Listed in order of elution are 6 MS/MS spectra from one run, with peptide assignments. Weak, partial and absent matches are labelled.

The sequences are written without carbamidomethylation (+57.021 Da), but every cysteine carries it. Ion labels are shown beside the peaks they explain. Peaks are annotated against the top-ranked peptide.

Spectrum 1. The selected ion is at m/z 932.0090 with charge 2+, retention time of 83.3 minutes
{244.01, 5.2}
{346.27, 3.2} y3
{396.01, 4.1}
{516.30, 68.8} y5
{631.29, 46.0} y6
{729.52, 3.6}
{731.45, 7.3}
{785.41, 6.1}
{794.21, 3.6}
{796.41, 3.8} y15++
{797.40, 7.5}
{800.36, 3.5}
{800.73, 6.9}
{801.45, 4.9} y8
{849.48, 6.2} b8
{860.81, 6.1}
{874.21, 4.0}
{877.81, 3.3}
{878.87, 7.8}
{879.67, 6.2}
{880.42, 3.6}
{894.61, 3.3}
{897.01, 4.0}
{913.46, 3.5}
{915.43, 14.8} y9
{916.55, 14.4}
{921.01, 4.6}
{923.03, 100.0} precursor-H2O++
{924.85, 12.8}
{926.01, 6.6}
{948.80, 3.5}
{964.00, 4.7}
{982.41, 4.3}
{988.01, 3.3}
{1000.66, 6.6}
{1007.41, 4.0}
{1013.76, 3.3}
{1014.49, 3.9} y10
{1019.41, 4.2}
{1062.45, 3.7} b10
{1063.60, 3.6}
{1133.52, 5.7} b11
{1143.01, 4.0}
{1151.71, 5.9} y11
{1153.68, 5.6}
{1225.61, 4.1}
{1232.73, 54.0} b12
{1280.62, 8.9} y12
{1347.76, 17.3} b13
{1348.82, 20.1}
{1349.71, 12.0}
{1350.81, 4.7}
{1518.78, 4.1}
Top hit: AAELVVEHVNAVN[Deamidated]GINGR
Confidence in the match: 90%
Mods: deamidation on N13
Chemical formula: C79H131N25O27
Theoretical neutral mass: 1861.9646 Da
Protein match: Branched-chain amino acid ABC transporter periplasmic protein (dsmv_0753, S7UUK5)
Protein positions: 54-71

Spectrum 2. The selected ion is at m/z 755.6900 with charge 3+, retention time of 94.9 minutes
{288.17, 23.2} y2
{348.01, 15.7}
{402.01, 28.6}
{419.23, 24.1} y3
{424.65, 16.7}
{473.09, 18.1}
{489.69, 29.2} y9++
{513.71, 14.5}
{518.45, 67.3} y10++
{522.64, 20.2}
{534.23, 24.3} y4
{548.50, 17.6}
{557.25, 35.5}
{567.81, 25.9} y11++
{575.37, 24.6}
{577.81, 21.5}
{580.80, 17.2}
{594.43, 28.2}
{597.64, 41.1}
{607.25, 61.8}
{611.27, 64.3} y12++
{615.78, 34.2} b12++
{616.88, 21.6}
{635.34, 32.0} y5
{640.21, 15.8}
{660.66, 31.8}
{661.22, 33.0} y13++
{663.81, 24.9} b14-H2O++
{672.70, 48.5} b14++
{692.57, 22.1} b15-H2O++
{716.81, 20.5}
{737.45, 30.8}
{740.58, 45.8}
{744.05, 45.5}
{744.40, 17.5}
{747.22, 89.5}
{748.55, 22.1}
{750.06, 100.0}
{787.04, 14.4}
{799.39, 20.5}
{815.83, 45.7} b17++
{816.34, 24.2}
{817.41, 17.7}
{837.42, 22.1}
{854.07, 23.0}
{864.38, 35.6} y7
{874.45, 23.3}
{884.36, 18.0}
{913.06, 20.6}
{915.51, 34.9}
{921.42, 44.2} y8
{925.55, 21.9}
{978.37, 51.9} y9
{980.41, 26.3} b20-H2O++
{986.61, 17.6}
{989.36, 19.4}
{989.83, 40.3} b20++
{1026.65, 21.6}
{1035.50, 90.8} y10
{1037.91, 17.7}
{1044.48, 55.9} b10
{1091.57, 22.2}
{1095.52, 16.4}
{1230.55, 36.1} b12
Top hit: EKN[Deamidated]GAETTLVSVGGGDNTDMIR
Confidence in the match: 85%
Mods: deamidation on N3
Chemical formula: C91H153N27O38S
Theoretical neutral mass: 2264.0591 Da
Protein match: Electron transfer flavoprotein alpha/beta-subunit (dsmv_2378, S7TTR5)
Protein positions: 49-70

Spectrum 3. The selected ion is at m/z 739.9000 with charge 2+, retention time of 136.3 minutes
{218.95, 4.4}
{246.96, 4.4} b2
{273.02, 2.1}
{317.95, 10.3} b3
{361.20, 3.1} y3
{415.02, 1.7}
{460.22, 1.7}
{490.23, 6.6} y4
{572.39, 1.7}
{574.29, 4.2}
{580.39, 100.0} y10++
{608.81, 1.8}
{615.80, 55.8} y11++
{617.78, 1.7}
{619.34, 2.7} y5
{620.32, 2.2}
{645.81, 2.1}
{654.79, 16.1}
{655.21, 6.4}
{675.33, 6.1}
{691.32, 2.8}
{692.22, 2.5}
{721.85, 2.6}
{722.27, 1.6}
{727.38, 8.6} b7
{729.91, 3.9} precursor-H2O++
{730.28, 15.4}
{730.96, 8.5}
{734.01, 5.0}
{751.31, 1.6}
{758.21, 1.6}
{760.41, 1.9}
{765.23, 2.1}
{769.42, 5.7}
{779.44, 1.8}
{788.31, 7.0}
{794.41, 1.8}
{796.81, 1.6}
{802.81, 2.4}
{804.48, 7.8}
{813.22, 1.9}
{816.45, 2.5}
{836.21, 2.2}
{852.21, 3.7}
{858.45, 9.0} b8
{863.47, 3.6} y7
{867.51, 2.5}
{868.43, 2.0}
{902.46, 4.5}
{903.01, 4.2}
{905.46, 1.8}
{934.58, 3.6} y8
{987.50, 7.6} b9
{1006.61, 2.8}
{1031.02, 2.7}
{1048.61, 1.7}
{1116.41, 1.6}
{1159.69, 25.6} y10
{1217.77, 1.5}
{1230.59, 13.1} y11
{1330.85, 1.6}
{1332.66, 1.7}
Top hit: VFAPQALMEETLK with an M+2 precursor
Confidence in the match: 99%
Mods: none
Chemical formula: C67H109N15O20S
Theoretical neutral mass: 1475.7694 Da
Protein match: Enoyl-CoA hydratase/isomerase (dsmv_0918, S7U6C0)
Protein positions: 182-194

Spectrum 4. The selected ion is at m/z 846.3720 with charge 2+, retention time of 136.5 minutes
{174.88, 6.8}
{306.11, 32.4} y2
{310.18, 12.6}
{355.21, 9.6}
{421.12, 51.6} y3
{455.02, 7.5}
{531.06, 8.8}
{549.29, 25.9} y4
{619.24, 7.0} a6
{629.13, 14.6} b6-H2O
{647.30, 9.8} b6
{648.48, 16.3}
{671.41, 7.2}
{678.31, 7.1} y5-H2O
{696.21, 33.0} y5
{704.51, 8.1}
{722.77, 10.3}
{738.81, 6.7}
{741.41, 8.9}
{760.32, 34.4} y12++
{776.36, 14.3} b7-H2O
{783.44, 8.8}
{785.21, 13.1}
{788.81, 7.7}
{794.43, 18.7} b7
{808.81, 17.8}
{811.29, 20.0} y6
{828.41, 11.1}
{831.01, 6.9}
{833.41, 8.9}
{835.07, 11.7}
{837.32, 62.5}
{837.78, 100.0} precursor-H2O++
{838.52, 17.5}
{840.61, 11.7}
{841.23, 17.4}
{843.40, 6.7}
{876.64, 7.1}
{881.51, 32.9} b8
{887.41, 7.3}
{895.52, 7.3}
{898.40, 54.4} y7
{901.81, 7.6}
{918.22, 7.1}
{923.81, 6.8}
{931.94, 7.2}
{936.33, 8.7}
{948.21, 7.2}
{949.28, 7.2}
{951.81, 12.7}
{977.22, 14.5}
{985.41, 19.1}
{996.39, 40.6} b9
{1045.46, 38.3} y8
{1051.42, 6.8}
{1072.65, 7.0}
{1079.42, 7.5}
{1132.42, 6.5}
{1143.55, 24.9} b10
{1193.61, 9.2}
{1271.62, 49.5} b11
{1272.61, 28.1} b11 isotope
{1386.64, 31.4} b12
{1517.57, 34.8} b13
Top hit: ATMDEVFSDFQN[Deamidated]MR
Confidence in the match: 85%
Mods: deamidation on N12
Chemical formula: C71H106N18O26S2
Theoretical neutral mass: 1690.6967 Da
Protein match: Sulfite reductase, dissimilatory-type beta subunit (dsmv_2206, S7V9M2)
Protein positions: 164-177

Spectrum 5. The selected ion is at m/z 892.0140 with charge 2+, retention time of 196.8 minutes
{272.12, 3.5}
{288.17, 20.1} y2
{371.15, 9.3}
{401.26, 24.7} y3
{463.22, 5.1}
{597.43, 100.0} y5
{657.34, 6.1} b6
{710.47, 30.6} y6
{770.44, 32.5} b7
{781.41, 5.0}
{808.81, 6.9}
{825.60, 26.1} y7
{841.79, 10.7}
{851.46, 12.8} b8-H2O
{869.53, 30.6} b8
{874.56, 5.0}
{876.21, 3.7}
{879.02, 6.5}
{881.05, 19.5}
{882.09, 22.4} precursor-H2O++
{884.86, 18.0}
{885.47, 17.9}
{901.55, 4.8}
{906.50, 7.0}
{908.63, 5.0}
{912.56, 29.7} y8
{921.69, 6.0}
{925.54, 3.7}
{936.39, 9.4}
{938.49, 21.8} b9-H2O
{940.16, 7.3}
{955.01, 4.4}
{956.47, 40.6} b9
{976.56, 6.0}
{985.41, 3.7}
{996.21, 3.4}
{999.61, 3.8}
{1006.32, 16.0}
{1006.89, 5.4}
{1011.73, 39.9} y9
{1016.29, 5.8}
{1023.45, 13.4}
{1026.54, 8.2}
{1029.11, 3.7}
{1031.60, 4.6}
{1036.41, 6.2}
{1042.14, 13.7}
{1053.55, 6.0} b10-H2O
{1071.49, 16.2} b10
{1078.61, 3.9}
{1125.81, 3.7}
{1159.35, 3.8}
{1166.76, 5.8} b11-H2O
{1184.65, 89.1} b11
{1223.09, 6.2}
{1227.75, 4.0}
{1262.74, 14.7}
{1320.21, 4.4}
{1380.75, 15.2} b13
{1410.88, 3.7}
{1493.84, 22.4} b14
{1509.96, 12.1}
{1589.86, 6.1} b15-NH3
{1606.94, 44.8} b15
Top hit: EIADLDIVSDLPVLIR with an M+2 precursor
Confidence in the match: 99%
Mods: none
Chemical formula: C80H137N19O26
Theoretical neutral mass: 1779.9982 Da
Protein match: Homoserine dehydrogenase (dsmv_3244, S7TBX9)
Protein positions: 415-430

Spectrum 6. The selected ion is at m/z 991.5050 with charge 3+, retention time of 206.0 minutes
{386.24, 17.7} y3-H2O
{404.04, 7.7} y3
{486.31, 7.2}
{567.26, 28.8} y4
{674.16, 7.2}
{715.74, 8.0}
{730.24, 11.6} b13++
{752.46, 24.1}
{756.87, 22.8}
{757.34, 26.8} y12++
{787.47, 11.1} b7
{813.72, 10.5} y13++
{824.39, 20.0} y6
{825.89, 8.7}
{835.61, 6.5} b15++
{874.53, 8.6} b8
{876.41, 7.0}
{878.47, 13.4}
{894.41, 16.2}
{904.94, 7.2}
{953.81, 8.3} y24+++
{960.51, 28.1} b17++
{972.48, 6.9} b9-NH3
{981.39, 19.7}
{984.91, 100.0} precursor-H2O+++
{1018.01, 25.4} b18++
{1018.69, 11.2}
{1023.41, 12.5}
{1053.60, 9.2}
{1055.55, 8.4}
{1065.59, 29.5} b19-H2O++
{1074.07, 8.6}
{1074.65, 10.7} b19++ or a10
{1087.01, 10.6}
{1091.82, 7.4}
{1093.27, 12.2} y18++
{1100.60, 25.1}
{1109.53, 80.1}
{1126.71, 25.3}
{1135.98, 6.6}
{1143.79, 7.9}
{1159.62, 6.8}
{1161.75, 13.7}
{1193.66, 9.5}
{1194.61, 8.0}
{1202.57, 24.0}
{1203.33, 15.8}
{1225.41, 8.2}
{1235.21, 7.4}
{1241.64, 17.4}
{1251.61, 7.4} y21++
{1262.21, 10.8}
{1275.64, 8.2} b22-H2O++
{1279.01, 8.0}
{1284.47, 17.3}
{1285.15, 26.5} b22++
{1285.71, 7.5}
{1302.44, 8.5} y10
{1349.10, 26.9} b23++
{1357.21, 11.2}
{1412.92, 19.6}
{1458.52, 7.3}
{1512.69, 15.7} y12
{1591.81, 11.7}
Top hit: LKEVFGLSDIN[Deamidated]ELPISYDIAWYEQK with an M+1 precursor
Confidence in the match: 65%
Other candidates: LKEVFGLSDINELPISYDIAWYEQK with an M+2 precursor (prob. 20%)
Protein match: Hydroxylamine reductase (hcp, S7V4U5)
Protein positions: 466-490

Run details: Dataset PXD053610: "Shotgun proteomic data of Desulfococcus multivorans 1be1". The sample derives from Desulfococcus multivorans DSM 2059. Proteogenomic study of how Desulfobacteraceae sulfate-reducing bacteria achieve nutritional versatility. Desulfococcus multivorans 1be1 was grown on many single substrates (17 conditions), and whole-cell soluble proteomes from three biological replicates per substrate were profiled by shotgun LC-MS/MS to find substrate-specific and constitutive proteins. The sample: strain: 1be1 (DSM 2059); material: cells; extract: whole-cell lysate, tryptic digest (soluble proteins, shotgun). Cleaved with trypsin. Measurements were performed with Bruker Daltonics amaZon series as the instrument. Fragment tolerance: 0.5 m/z.